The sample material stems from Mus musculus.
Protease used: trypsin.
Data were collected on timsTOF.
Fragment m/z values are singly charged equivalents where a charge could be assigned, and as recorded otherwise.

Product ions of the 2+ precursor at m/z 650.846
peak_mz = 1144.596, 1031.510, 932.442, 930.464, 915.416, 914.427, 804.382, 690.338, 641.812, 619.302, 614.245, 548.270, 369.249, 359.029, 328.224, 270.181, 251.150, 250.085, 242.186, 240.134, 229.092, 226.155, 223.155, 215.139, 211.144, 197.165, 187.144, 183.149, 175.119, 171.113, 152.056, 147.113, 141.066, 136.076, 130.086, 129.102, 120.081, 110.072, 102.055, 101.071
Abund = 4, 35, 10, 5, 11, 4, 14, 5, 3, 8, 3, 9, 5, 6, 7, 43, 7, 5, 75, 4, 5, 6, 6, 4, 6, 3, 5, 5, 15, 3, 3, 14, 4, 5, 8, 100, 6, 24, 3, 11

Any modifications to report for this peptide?
Yes. Modification(s): carbamidomethylation on the N-terminus.

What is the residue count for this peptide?
12 amino acid residues.

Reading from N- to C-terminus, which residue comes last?
That is lysine (K).

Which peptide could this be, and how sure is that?
[Carbamidomethyl]-VLVQNAAGSQEK (probable, 85%); else none of these (unlikely, 15%)

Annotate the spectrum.
147.113 y(1)+ +K, 548.270 y(5)+, 619.302 y(6)+ +A, 690.338 y(7)+ +A, 804.382 y(8)+ +N, 932.442 y(9)+ +Q, 1031.510 y(10)+ +V, 1144.596 y(11)+ +L, 270.181 b(2)+ +[Carbamidomethyl]-VL, 369.249 b(3)+ +V, 130.086 y(1)-NH3+, 914.427 y(9)-H2O+, 915.416 y(9)-NH3+, 129.102 a(1)+, 242.186 a(2)+, 101.071 Q immonium, 102.055 E immonium

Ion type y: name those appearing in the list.
y1, y5, y6, y7, y8, y9, y10 and y11.

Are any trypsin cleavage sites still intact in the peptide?
Zero.

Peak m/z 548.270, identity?
m/z 548.270: y(5)+, the last 5 residues (GSQEK), charge 1+.